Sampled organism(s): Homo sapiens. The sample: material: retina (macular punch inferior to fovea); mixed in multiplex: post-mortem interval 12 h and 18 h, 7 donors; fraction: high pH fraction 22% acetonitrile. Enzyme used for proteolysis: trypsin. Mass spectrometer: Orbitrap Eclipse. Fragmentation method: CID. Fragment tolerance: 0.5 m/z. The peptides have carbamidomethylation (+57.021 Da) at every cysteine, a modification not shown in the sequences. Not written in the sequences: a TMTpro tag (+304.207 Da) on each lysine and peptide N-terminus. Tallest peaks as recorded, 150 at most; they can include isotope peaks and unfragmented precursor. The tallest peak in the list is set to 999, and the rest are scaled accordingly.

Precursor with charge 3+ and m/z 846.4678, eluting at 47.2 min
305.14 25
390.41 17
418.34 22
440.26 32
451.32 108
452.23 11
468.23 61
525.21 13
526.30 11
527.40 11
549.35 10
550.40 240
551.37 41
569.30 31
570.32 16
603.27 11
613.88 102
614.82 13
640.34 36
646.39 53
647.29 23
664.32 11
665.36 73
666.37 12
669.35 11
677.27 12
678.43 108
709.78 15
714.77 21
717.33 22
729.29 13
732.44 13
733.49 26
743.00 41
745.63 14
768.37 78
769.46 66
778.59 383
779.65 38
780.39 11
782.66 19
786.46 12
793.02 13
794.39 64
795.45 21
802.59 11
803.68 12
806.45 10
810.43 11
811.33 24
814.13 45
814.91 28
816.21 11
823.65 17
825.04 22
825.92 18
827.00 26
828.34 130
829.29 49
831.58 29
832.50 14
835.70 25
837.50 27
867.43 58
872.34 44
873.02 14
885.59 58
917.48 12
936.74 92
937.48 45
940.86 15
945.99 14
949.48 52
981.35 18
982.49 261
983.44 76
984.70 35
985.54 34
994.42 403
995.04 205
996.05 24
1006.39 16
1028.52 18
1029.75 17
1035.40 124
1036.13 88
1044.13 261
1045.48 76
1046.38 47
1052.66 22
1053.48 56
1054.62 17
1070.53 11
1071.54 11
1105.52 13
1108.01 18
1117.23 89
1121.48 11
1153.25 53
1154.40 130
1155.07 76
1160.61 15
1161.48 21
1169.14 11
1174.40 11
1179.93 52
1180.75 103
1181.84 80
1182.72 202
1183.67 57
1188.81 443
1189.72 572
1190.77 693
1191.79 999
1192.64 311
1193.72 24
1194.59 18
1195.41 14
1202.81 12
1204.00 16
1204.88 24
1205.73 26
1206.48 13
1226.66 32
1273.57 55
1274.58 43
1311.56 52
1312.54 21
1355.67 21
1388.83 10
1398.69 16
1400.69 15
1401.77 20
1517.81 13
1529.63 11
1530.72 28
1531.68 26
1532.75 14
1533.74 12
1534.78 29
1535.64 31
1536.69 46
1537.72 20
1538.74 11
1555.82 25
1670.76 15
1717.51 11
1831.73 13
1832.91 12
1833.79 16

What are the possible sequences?
* YTAQVDAEEKEDVK - 0.99

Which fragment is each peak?
ion	m/z
a1	440.26
y1	451.32
y1 iso1	452.23
b1	468.23
y2	550.40
b2	569.30
y5²⁺	613.88
b3	640.34
y3	665.36
y3 iso1	666.37
y6²⁺	678.43
y7²⁺	743.00
b4	768.37
y8²⁺	778.59
y4	794.39
y4 iso1	795.45
y9-H2O²⁺	827.00
b5	867.43
y10²⁺	885.59
b11²⁺	936.74
y11²⁺	949.48
b6	982.49
b6 iso1	983.44
b12²⁺	994.42
b13²⁺	1044.13
b7	1053.48
b7 iso1	1054.62
b8	1182.72
b8 iso1	1183.67
b9	1311.56
b9 iso1	1312.54
y8	1555.82